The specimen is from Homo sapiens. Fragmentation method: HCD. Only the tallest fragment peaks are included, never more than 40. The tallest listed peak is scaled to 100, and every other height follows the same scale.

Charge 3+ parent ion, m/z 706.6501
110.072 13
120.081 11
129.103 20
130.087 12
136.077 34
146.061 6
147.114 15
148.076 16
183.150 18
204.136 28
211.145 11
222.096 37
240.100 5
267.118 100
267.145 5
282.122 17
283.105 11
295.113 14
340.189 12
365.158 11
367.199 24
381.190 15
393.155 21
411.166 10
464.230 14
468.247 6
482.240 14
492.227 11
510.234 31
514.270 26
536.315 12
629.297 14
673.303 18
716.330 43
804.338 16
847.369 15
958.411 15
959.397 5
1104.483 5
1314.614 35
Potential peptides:
#1 MYEGSHVPLEQMSDFYGK - high
Mods: none; Formula: C94H136N22O30S2; Theoretical neutral mass: 2116.9234 Da; Mass error: +2.4 ppm; Matched intensity: 71%; Protein's organism: Homo sapiens
Interpreted peaks: 110.07 (immonium H); 120.08 (immonium F); 129.10 (y1-H2O); 130.09 (y1-NH3); 136.08 (immonium Y); 147.11 (y1); 183.15 (int PL-CO); 204.14 (y2); 211.15 (int PL); 267.12 (a2); 282.12 (int GSH); 295.11 (b2); 340.19 (int PLE); 367.20 (y3); 381.19 (int GSHV); 411.17 (int EGSH); 468.25 (int PLEQ); 514.27 (y4); 629.30 (y5); 716.33 (y6); 804.34 (b7); 847.37 (y7); 958.41 (y8-NH3); 1104.48 (y9); 1314.61 (y11)